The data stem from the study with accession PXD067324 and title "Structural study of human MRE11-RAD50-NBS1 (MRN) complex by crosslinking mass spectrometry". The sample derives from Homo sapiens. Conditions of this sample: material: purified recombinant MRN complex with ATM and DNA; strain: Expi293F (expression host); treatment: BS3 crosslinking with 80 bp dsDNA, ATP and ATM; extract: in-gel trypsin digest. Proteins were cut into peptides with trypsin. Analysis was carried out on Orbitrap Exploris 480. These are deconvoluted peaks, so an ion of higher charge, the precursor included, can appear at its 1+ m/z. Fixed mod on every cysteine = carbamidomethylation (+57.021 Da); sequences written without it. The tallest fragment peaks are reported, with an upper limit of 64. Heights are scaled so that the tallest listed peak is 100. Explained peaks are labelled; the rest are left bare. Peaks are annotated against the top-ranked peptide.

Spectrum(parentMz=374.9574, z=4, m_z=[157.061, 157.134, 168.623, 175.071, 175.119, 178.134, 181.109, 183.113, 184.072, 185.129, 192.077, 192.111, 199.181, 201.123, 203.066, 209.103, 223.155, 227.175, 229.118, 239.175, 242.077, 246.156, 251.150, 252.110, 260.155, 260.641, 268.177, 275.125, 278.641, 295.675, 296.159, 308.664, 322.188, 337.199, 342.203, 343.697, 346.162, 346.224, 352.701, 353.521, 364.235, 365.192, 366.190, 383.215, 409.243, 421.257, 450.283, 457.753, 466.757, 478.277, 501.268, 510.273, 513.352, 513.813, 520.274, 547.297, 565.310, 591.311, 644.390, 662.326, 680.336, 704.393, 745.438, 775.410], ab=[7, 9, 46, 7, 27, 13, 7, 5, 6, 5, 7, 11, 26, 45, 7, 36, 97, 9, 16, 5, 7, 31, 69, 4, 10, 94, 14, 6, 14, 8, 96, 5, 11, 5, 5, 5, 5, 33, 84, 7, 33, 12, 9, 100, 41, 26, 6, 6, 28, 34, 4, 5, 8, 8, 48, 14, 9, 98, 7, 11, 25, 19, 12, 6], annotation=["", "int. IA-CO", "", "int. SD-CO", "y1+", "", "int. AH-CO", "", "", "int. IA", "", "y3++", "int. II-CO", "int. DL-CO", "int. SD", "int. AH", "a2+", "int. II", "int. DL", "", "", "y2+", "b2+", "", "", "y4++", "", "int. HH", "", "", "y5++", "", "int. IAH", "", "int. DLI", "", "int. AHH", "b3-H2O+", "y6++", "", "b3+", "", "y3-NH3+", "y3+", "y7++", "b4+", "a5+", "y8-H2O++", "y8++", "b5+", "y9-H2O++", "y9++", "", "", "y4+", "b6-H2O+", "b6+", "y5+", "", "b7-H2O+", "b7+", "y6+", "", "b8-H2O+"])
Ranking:
1) HIIGGSDLIAHHAR - 0.99
Modifications: none | Theoretical neutral mass: 1495.8008 Da | Explained intensity: 85% | Cleavages seen: 12 of 13 | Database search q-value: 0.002 | Protein's organism: Homo sapiens | Measured neutral mass: 1495.800 Da | Specificity: one end was not made by the enzyme